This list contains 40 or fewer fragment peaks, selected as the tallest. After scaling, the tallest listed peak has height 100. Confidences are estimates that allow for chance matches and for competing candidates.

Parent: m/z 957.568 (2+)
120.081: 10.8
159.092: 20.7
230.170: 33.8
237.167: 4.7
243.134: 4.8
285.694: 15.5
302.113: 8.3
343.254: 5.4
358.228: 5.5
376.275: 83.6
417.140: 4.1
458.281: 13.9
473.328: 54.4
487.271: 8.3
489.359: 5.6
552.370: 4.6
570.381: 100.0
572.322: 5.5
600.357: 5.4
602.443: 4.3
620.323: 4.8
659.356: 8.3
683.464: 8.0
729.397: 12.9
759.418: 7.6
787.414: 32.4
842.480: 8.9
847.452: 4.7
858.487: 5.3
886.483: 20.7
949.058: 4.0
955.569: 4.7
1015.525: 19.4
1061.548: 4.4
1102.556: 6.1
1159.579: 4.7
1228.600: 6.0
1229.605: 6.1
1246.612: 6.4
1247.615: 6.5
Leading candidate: [TMT6plex]-QELELLNNELLK[TMT6plex]
Chance of being right: 99%
Close rivals: none in contention
Modifications: a TMT 6/10/11-plex tag on the N-terminus and a TMT 6/10/11-plex tag on K12 | Formula: C80[13C]8H150N18[15N]2O26 | Calculated mass: 1913.1239 Da | Matched intensity: 30% | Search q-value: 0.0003 | Source protein: Angiopoietin-related protein 2 (ANGPTL2, Q9UKU9) | Protein positions: 87-98
Peaks accounted for: 230.170 (whole tag), 358.228 (b1), 376.275 (y1), 487.271 (b2), 489.359 (y2), 600.357 (b3), 602.443 (y3), 729.397 (b4), 842.480 (b5), 949.058 (precursor-NH3++), 955.569 (b6)

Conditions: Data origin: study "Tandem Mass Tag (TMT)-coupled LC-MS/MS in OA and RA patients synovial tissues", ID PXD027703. Organism: Homo sapiens. Sample conditions: run type: fraction series; material: synovial tissue; mixed groups: rheumatoid arthritis pools and osteoarthritis pools; extract: high pH reversed-phase peptide fraction. Peptides were generated by digestion with trypsin. MS/MS on Q Exactive, fragmentation by HCD.